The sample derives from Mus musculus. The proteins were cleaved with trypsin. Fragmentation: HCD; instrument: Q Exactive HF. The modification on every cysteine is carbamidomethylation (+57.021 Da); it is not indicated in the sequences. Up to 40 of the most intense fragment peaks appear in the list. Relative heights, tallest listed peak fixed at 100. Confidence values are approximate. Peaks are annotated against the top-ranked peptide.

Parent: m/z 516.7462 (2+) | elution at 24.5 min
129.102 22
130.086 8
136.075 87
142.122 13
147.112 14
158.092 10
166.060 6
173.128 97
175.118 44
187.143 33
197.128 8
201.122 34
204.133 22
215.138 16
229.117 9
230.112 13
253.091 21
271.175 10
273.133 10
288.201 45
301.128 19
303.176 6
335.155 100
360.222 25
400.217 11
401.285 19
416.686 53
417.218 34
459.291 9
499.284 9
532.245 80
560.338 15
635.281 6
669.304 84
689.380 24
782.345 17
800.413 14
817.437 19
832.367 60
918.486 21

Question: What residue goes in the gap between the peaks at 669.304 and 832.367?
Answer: The spacing comes out at 163.063. That corresponds to tyrosine (Y), residue mass 163.063.

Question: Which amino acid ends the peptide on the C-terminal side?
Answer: Arginine, symbol R.

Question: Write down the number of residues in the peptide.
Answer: It has 9 residues.

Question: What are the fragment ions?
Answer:
136.075: immonium Y
158.092: y1-NH3
173.128: a2
175.118: y1
201.122: b2
253.091: internal HD
273.133: internal YH-CO
301.128: internal YH
303.176: y3
335.155: y6 2+
416.686: y7 2+
417.218: y4
532.245: y5
669.304: y6
832.367: y7

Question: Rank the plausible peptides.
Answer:
1. SLYHDNAGR [99%]

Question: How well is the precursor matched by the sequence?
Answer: Theoretical m/z 516.7465; mass error -0.6 ppm.

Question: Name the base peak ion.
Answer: The ion y6 2+ gives the peak at m/z 335.155; it corresponds to the last 6 residues (HDNAGR), charge 2+.

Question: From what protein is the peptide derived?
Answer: Myotilin (Myot, Q9JIF9), residues 395 to 403.

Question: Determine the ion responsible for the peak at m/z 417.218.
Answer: m/z 417.218 = y4; the last 4 residues (NAGR), charge 1+.